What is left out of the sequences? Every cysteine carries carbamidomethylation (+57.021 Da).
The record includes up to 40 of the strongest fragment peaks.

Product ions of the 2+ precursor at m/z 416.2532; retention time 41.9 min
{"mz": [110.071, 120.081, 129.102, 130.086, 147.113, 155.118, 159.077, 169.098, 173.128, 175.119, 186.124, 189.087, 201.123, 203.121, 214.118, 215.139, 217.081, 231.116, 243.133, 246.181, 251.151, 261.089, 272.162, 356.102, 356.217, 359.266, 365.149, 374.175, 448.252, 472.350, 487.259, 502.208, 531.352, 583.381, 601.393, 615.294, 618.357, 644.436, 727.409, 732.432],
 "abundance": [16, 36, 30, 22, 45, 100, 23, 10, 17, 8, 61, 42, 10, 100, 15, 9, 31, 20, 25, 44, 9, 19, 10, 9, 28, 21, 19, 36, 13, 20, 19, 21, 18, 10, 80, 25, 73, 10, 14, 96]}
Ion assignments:
  147.113 y1 +K
  246.181 y2 +V
  359.266 y3 +L
  472.350 y4 +L
  601.393 y5 +E
  732.432 y6 +M
  231.116 b2 +VM
  129.102 y1-18
  130.086 y1-17
  583.381 y5-18
  203.121 a2
  356.217 internal ELL
  374.175 internal MEL
  487.259 internal MELL
Top hit: VMELLVK 99%
PTMs: none; Precursor error: -2.1 ppm; Explained intensity: 47%; Bonds covered: 6 of 6; Residues the ladder does not order: none

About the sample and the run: The study covers Homo sapiens and Mus musculus. Enzyme: trypsin. Fragmentation used: HCD.